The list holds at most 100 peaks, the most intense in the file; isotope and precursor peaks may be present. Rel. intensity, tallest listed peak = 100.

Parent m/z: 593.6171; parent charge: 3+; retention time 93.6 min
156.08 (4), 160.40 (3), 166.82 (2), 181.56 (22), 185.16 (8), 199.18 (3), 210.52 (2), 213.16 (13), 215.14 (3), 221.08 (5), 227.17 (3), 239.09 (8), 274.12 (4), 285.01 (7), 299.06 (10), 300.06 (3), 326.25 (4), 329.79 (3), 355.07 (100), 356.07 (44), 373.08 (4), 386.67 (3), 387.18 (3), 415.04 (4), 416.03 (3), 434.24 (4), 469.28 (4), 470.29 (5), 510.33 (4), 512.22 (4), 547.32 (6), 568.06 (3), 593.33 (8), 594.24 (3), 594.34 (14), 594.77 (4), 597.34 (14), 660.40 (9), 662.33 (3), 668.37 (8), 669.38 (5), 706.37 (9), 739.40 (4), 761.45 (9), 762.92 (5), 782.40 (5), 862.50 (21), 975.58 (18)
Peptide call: SWQDSSVSYAAGALTVH (confidence 90%)
Modified residues: none | Bond coverage: 6 of 16 | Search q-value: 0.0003 | Protein's organism: Mus musculus | Neutral mass: 1777.829 Da | Residues the ladder does not order: S1-W2, Q3-Y9, G12-A13, L14-V16
Annotated peaks: y1 156.08, b2 274.12, y4 469.28, y6 597.34, y7 668.37, y7 13C 669.38, y8 739.40
Further peaks fit a co-eluting peptide: VLITTLITASR (2+, m/z 594.37): b2 213.16, b3 326.25, y4 434.24, y5 547.32, y6 660.40, y7 761.45, y8 862.50, y9 975.58

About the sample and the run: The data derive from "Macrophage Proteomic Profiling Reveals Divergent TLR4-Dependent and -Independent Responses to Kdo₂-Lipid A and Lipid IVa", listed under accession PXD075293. Organism(s): Mus musculus. Sample conditions: strain: immortalized bone-marrow-derived macrophages (iBMDM); material: cells; genotype: wild type; treatment: Pam3CSK4 priming then transfected Kdo2-lipid A (double stimulation); time: 6 h priming then 24 h transfection. Digestion was done with trypsin. Note that the data were acquired on LTQ Orbitrap Elite with HCD fragmentation.